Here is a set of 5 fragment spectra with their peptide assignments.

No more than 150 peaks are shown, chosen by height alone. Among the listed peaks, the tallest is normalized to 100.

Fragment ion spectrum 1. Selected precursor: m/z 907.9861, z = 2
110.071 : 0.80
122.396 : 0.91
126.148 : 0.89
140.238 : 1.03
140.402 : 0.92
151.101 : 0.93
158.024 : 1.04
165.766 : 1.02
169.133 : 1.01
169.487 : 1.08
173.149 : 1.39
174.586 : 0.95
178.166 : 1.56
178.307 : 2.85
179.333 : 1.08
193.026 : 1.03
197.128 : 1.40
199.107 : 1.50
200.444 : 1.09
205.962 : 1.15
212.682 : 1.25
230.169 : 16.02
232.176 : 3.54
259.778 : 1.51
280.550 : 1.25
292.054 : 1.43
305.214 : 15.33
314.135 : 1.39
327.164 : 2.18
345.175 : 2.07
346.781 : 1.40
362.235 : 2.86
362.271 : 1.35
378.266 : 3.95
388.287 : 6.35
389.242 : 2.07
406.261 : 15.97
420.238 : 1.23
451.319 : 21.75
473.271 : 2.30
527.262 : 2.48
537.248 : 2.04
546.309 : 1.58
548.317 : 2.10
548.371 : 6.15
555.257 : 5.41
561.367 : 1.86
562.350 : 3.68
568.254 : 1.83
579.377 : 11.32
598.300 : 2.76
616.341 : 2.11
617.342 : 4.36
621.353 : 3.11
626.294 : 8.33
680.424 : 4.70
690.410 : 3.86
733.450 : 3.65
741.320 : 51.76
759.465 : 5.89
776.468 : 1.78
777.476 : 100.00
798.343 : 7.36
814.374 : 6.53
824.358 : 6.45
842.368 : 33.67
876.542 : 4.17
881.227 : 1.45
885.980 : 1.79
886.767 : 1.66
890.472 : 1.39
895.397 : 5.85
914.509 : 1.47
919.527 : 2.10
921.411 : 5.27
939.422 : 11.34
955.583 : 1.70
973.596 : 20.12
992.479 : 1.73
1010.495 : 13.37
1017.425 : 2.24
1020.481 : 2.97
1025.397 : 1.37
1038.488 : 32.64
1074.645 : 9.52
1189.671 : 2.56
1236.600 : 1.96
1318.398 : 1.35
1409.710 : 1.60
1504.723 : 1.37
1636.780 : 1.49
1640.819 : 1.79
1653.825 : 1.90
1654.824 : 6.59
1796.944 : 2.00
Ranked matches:
* [+304.2071]-TC[+45.9877]ADTPVPTQK[+304.2071], 0.90
Annotated peaks:
PV-28 internal	169.13
PV internal	197.13
TP internal	199.11
tag ion	305.21
DTP internal	314.14
PTQ internal	327.16
a1	378.27
b1	406.26
y1	451.32
a2	527.26
b2-18	537.25
b2	555.26
y2-18	561.37
y2-17	562.35
y2	579.38
a3	598.30
b3	626.29
y3	680.42
b4	741.32
y4-18	759.47
y4	777.48
a5	814.37
b5-18	824.36
b5	842.37
y5	876.54
b6-18	921.41
b6	939.42
y6-18	955.58
y6	973.60
a7	1010.50
b7-18	1020.48
b7	1038.49
y7	1074.65
y8	1189.67
y10	1409.71

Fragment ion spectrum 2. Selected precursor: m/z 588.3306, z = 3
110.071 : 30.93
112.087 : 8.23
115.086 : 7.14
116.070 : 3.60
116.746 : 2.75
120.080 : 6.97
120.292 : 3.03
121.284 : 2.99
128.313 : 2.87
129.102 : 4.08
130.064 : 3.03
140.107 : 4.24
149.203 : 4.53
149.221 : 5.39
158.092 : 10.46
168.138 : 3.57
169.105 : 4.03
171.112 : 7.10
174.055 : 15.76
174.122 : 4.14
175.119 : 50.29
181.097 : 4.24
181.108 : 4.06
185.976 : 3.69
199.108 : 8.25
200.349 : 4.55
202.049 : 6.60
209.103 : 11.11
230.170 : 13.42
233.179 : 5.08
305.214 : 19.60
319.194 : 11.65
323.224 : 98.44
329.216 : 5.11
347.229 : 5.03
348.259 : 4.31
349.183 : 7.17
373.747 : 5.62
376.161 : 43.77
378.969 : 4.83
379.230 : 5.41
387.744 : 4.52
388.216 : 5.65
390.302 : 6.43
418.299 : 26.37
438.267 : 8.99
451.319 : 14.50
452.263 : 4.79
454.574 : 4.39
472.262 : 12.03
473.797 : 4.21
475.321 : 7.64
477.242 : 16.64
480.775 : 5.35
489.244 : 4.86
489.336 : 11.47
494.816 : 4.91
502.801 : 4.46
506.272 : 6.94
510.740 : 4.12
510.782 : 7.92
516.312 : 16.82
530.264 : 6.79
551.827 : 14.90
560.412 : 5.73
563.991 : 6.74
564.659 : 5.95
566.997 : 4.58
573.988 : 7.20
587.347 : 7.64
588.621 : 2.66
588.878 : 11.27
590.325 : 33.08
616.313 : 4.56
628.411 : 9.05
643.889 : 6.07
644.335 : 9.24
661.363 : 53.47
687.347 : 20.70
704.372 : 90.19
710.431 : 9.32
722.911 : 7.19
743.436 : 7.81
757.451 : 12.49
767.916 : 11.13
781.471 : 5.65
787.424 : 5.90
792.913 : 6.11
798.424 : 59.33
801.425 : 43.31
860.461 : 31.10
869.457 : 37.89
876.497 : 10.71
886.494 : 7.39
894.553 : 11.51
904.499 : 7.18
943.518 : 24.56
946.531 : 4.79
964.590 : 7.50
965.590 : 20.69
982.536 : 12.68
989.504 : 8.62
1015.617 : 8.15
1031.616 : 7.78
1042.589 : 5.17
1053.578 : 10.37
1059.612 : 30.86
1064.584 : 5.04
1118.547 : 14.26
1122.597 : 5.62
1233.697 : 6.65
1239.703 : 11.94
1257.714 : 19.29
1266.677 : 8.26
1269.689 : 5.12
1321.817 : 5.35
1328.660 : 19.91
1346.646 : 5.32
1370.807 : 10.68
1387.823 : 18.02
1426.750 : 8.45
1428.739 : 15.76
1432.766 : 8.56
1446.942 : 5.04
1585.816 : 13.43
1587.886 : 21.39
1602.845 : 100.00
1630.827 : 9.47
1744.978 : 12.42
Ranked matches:
* (+304.21)-IAREEGVPTLW(+31.99)R, 0.90
Mods: a TMTpro tag on the N-terminus and dioxidation on W11 | Molecular formula: C72[13C]7H128N20[15N]2O23 | Calculated monoisotopic mass: 1761.9698 Da | Mass error: +0.1 ppm
Annotated peaks:
imm. R-17	112.09
y1-17	158.09
y1	175.12
tag ion	305.21
b3^2+	323.22
y2-17	376.16
b4-17^2+	379.23
b4^2+	387.74
a1	390.30
b1	418.30
b5^2+	452.26
b6-17^2+	472.26
b6^2+	480.78
y3-17	489.24
b2	489.34
y3	506.27
PTLW(+31.99) internal	530.26
b3-17	628.41
y5-17	687.35
y5	704.37
b4-17	757.45
y7	860.46
b5-17	886.49
b6-17	943.52
y8	989.50
a7	1031.62
b7-17	1042.59
b7	1059.61
y9	1118.55
b9-18	1239.70
b9	1257.71
y11-17	1328.66
b10	1370.81

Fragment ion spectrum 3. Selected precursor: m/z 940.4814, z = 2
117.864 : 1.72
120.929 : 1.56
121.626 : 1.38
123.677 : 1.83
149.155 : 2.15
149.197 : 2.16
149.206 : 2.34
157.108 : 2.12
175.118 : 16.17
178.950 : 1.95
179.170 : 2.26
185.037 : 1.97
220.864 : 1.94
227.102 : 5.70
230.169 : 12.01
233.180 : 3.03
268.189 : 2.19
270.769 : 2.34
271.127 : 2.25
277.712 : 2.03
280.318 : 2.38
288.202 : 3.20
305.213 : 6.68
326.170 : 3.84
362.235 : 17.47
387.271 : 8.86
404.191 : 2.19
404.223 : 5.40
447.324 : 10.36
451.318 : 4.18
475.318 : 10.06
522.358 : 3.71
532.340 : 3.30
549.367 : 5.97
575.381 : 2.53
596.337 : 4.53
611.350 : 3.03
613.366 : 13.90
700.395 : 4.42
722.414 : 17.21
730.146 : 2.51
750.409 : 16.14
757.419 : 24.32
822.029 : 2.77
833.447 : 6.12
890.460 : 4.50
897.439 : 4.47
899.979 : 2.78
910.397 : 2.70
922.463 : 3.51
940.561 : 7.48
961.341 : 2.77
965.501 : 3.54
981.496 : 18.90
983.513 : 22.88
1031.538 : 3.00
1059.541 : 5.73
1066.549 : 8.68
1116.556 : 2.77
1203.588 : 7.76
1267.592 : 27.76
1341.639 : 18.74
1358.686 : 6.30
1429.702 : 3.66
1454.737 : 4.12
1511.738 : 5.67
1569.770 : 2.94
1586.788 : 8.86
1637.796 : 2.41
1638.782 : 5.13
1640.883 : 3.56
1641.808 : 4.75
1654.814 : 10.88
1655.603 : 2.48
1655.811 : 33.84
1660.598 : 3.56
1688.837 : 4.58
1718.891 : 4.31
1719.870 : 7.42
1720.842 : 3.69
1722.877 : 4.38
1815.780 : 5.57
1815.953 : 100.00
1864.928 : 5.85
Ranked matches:
* (+304.21)-GIGW(+31.99)M(+15.99)PEGSPEVLR, 0.90
Mods: a TMTpro tag on the N-terminus, dioxidation on W4 and oxidation on M5 | Molecular formula: C76[13C]7H131N19[15N]2O26S | Calculated monoisotopic mass: 1878.9470 Da | Mass error: +0.6 ppm
Annotated peaks:
y1-18	157.11
y1	175.12
y2	288.20
tag ion	305.21
PEV internal	326.17
b1	362.24
y3	387.27
a2	447.32
b2	475.32
b3	532.34
y5-17	596.34
y5	613.37
y6	700.40
a4	722.41
b4	750.41
y7	757.42
b5-64	833.45
b5	897.44
y9-18	965.50
y9	983.51
b7-64	1059.54
y10-64	1066.55
b8-64	1116.56
b9-64	1203.59
b9	1267.59
y12-64	1341.64

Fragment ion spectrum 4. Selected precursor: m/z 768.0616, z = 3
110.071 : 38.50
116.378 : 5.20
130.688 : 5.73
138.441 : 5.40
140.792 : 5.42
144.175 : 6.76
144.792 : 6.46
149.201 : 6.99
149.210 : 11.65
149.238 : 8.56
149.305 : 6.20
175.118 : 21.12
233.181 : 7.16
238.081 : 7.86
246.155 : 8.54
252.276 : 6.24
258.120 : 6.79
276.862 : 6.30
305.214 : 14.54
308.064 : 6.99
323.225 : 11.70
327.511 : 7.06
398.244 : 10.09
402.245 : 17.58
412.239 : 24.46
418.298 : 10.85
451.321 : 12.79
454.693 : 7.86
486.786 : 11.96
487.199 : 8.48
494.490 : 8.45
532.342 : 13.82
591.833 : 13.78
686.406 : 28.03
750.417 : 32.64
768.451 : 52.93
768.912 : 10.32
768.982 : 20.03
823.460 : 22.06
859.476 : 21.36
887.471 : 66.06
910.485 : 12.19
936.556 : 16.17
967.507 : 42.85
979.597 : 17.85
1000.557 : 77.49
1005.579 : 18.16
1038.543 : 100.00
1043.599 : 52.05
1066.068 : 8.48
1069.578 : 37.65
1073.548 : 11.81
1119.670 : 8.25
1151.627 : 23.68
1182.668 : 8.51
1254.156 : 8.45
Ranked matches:
* [+304.2071]-INM[+15.9949]AHLC[+45.9877]IAGSHAVNGVAR picked at isotope +2, 0.90
Annotated peaks:
imm. H	110.07
y1	175.12
y2	246.16
tag ion	305.21
y4	402.25
b1	418.30
b2	532.34
b4	750.42
y8	823.46
a5	859.48
b5	887.47
y9	910.49
b6-64	936.56
y10	967.51
b6	1000.56
y11	1038.54
y12	1151.63

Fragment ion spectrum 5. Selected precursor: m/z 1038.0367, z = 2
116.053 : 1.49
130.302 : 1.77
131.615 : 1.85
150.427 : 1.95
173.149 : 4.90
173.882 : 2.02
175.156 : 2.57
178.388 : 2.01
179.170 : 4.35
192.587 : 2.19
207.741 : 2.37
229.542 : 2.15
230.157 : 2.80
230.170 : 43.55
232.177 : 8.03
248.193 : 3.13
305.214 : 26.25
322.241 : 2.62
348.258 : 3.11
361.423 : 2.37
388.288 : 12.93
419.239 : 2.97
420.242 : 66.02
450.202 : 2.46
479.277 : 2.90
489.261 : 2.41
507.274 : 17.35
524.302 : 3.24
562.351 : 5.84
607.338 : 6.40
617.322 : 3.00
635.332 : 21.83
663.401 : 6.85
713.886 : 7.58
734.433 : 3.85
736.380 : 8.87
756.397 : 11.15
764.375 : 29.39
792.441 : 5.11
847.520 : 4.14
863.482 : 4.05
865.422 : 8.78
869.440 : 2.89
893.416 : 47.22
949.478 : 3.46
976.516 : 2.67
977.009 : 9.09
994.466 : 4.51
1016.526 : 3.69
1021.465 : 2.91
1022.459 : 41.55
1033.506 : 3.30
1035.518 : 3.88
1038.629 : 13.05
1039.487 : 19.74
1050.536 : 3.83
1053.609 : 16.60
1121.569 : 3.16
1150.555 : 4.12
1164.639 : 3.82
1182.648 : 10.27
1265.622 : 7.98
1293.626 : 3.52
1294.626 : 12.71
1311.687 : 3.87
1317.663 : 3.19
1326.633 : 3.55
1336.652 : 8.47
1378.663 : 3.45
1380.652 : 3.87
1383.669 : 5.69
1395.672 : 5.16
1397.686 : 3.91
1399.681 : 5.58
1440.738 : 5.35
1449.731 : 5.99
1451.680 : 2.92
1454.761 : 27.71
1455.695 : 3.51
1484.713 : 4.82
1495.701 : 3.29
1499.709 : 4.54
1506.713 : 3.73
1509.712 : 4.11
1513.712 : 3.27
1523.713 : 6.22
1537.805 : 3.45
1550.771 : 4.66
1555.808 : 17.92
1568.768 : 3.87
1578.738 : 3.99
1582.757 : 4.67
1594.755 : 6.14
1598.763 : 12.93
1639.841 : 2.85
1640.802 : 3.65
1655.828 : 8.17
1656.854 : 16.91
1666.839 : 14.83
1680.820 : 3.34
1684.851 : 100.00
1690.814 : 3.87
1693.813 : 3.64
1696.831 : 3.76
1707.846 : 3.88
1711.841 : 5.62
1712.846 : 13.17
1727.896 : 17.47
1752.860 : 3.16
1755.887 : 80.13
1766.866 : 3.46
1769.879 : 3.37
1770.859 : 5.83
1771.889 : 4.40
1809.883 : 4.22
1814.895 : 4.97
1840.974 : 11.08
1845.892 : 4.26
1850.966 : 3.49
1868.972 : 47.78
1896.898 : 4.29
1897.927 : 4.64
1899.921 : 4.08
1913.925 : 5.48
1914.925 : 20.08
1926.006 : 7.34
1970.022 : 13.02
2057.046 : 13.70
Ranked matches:
* (+304.21)-DSQEEEK(+304.21)TEALTS, 0.99
Mods: a TMTpro tag on the N-terminus and a TMTpro tag on K7 | Molecular formula: C74[13C]14H145N17[15N]4O35 | Calculated monoisotopic mass: 2074.0563 Da | Mass error: +1.2 ppm
Annotated peaks:
tag ion	305.21
b1	420.24
a2	479.28
b2-18	489.26
b2	507.27
EK(+304.21) internal	562.35
a3	607.34
b3-18	617.32
b3	635.33
EK(+304.21)T internal	663.40
K(+304.21)TEA internal	734.43
a4	736.38
b4	764.38
EEK(+304.21)T internal	792.44
a5	865.42
b10-18^2+	869.44
b5	893.42
b12-18^2+	976.52
a6	994.47
b6	1022.46
y7	1053.61
y8-18	1164.64
y8	1182.65
y9	1311.69
y10	1440.74
b7	1454.76
b8-18	1537.81
b8	1555.81
y12	1655.83
a9	1656.85
b9-18	1666.84
b9	1684.85
a10	1727.90
b10	1755.89
a11	1840.97
b11-18	1850.97
b11	1868.97
b12	1970.02

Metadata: The sample originates from Mus musculus. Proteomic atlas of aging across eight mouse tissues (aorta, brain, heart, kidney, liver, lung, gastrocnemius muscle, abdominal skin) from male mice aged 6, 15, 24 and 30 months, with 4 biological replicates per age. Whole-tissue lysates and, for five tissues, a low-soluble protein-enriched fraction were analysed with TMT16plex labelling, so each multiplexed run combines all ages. Digestion: trypsin. The data come from Orbitrap Fusion Lumos.